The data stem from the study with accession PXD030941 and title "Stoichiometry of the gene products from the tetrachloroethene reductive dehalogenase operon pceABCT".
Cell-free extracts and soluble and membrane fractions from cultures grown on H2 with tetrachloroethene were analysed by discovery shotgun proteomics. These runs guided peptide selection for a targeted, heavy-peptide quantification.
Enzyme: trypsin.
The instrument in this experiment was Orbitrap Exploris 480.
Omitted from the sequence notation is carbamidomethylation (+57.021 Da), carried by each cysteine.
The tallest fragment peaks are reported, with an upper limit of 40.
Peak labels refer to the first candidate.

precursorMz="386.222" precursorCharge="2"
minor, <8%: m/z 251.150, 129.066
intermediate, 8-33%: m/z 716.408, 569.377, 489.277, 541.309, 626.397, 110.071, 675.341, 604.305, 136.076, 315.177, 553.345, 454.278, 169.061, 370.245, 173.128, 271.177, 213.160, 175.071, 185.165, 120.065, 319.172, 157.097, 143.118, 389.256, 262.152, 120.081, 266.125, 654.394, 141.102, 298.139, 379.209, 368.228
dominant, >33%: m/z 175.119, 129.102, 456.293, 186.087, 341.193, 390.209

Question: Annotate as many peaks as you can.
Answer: y1 175.119; y4 456.293; y5 569.377; y2-NH3 271.177; y3-NH3 368.228; b3-H2O 298.139; a2 175.071

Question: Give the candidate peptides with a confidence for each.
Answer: DSIAPIR - 95%

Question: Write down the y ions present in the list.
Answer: y1, y4 and y5.